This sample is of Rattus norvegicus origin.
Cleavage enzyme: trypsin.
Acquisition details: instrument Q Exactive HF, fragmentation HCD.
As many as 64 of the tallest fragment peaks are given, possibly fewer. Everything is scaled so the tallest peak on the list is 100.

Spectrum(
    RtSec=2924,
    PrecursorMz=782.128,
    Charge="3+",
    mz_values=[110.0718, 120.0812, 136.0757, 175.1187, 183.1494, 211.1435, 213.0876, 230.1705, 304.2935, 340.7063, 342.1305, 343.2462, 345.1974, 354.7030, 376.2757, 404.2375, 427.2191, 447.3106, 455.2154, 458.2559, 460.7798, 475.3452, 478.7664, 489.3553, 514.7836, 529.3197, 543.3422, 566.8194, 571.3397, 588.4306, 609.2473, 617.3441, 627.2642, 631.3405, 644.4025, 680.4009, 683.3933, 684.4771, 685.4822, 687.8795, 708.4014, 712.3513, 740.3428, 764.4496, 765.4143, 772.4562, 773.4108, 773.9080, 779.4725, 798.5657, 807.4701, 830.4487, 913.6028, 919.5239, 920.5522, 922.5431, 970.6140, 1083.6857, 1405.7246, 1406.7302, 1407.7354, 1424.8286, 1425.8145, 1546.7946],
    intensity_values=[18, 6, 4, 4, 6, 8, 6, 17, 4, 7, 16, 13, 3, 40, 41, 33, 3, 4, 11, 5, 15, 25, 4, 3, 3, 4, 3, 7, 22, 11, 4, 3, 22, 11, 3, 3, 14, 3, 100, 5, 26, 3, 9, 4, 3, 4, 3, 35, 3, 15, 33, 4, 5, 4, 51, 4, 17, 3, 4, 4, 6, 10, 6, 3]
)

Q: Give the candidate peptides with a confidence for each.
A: [TMT6plex]-NNLHVLPDELGDLPLVK[TMT6plex]
Chance of being right: 99%
Competing matches: nothing close

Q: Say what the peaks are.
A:
  685.48 y4
  920.55 b6
  376.28 y1
  354.70 b4(2+)
  773.91 b12(2+)
  807.47 b5
  404.24 b5(2+)
  708.40 b4
  475.35 y2
  571.34 b3
  627.26 int PDELGD
  110.07 immonium H
  970.61 y7
  230.17 intact tag
  342.13 int PDE
  798.57 y5
  460.78 b6(2+)
  343.25 y4(2+)
  631.34 b9(2+)
  588.43 y3
  455.22 int LPDE
  1424.83 y11
  211.14 int LP
  566.82 b8(2+)
  213.09 int PD
  183.15 int LP-CO
  687.88 b10(2+)
  458.26 b2
  830.45 b13(2+)
  1546.79 b12
  543.34 a3
  680.40 a4
  779.47 a5

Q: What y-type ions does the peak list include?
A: y1, y2, y3, y4, y5, y7 and y11.

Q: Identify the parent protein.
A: Leucine rich repeats and calponin homology domain containing 2 (Lrch2, A0ABK0LZI9), residues 243 to 259 (other genes whose proteins hold it: 1).

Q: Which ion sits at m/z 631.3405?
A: The peak at m/z 631.3405 belongs to b9(2+), i.e. the first 9 residues (NNLHVLPDE), charge 2+.